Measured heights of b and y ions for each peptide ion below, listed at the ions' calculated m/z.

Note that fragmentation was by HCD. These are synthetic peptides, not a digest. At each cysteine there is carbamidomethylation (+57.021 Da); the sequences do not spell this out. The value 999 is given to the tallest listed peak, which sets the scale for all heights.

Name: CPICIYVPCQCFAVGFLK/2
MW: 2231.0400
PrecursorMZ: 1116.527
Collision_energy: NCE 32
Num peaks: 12
147.113 53 y1
371.175 659 b3
464.287 81 y4
531.205 303 b4
563.355 62 y5
634.392 92 y6
644.289 122 b5
807.353 112 b6
906.421 120 b7
1326.633 999 y11
1425.702 106 y12
1588.765 125 y13

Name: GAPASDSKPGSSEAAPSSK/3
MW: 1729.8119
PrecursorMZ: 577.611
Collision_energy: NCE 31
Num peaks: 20
129.066 61 b2
147.113 69 y1
226.119 137 b3
234.145 25 y2
297.156 56 b4
384.188 24 b5
418.230 168 y4
489.267 69 y5
509.246 205 y11²⁺
560.304 92 y6
573.293 57 y12²⁺
616.810 212 y13²⁺
674.323 181 y14²⁺
689.346 37 y7
717.839 999 y15²⁺
753.358 752 y16²⁺
776.378 44 y8
801.884 344 y17²⁺
920.432 39 y10
1017.485 371 y11

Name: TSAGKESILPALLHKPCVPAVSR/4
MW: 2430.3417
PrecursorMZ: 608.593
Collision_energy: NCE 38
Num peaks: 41
175.119 85 y1
189.087 123 b2
260.124 8 b3
262.151 31 y2
265.158 144 y5²⁺
317.146 20 b4
331.161 21 b7²⁺
361.219 57 y3
387.703 8 b8²⁺
421.905 6 y11³⁺
432.257 96 y4
443.234 68 y8²⁺
444.245 16 b9²⁺
445.241 64 b5
459.599 8 y12³⁺
483.278 7 y13³⁺
492.772 14 b10²⁺
507.282 130 y9²⁺
515.629 117 y14³⁺
516.303 55 b15³⁺
529.309 549 y5
553.324 10 y15³⁺
574.283 77 b6
575.811 134 y10²⁺
628.378 68 y6
632.353 71 y11²⁺
661.315 164 b7
688.895 76 y12²⁺
724.414 84 y13²⁺
772.940 291 y14²⁺
773.951 120 b15²⁺
774.399 264 b8
788.408 44 y7
829.482 20 y15²⁺
885.461 999 y8
887.483 211 b9
929.540 12 y17²⁺
1013.556 180 y9
1055.573 18 b11
1150.615 104 y10
1263.699 20 y11

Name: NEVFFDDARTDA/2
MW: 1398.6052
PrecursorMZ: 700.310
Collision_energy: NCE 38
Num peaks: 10
244.093 999 b2
306.130 21 y3
343.161 450 b3
462.231 128 y4
533.268 687 y5
648.295 311 y6
763.322 207 y7
910.390 378 y8
1057.458 551 y9
1156.527 194 y10

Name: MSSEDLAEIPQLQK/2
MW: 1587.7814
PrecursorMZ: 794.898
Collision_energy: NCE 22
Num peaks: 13
147.113 124 y1
219.080 109 b2
550.181 116 b5
613.367 999 y5
726.451 320 y6
734.303 140 b7
855.493 445 y7
863.345 284 b8
926.531 523 y8
976.429 245 b9
1039.615 196 y9
1154.642 163 y10
1370.716 100 y12

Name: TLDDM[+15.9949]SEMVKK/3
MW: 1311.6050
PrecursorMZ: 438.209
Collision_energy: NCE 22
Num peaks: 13
147.113 40 y1
215.139 131 b2
275.208 21 y2
330.166 6 b3
361.199 4 y6²⁺
374.276 15 y3
434.717 51 y7²⁺
492.230 60 y8²⁺
505.317 28 y4
549.744 999 y9²⁺
606.286 204 y10²⁺
634.359 13 y5
721.391 23 y6

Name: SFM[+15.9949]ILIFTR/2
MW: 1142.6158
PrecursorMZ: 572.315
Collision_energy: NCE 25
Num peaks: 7
382.143 220 b3
423.235 753 y3
536.319 999 y4
608.311 259 b5
649.403 284 y5
762.487 284 y6
909.523 301 y7

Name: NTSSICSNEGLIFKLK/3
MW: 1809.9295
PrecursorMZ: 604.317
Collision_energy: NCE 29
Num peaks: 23
147.113 208 y1
216.098 404 b2
260.197 145 y2
303.130 19 b3
324.726 26 y5²⁺
388.292 125 y3
409.779 52 y7²⁺
531.321 30 y9²⁺
535.360 295 y4
574.837 140 y10²⁺
648.444 239 y5
654.853 642 y11²⁺
711.395 228 y12²⁺
754.911 559 y13²⁺
761.528 60 y6
798.427 999 y14²⁺
818.550 303 y7
832.919 31 b15²⁺
848.951 115 y15²⁺
947.592 92 y8
1061.635 62 y9
1148.667 164 y10
1308.698 146 y11

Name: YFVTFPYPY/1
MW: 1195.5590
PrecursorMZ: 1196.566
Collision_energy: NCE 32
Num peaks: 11
182.081 7 y1
279.134 999 y2
311.139 243 b2
410.207 43 b3
442.197 61 y3
511.255 39 b4
539.250 47 y4
658.324 12 b5
686.318 24 y5
755.376 5 b6
918.440 3 b7